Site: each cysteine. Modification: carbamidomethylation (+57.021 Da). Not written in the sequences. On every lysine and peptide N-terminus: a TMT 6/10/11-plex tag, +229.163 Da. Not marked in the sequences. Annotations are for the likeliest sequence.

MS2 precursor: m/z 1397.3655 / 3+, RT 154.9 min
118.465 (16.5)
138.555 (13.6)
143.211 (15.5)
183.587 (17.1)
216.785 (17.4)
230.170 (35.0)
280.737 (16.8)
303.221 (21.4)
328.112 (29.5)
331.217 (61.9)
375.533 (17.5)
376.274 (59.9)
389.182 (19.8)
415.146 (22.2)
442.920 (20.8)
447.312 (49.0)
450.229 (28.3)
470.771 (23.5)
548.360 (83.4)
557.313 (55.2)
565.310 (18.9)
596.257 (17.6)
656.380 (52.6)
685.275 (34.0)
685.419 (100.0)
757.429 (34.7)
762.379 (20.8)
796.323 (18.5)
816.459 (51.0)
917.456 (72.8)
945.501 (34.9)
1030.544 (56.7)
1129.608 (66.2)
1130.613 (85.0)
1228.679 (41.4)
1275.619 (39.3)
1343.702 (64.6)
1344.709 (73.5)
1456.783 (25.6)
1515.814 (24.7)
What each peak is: 376.274 = y1 +K; 447.312 = y2 +A; 548.360 = y3 +T; 685.419 = y4 +H; 816.459 = y5 +M; 945.501 = y6 +E; 1275.619 = y9 +DNT; 331.217 = b1 +T; 557.313 = b3 +PE; 656.380 = b4 +V; 757.429 = b5 +T; 917.456 = b6 +C; 1030.544 = b7 +L; 1129.608 = b8 +V; 1228.679 = b9 +V; 1343.702 = b10 +D; 1456.783 = b11 +L; 303.221 = a1; 328.112 = internal PDD; 415.146 = internal PDDS; 230.170 = tag ion; 1130.613 = b8 13C; 1344.709 = b10 13C
Rank 1: TPEVTCLVVDLGPDDSNVQITWFVDNTEMHTAK, probability 99%
Modifications: only the fixed ones | Monoisotopic mass: 4189.0753 Da | Precursor mass error: -0.2 ppm | Backbone bonds with an ion: 17 of 32 | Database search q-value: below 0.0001 | Source protein: IgG constant region (A0A291NHE9) | Residues: 131-163 | Protein's organism: Felis catus | Precursor neutral mass: 4189.075 Da | Order not shown by the fragments: P2-E3, G12-V24, D25-T27

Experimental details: The specimen is from Felis catus. Recorded for this sample: material: kidney cortex. Peptides were produced with trypsin as the protease. Analysis was carried out on Orbitrap Fusion Lumos.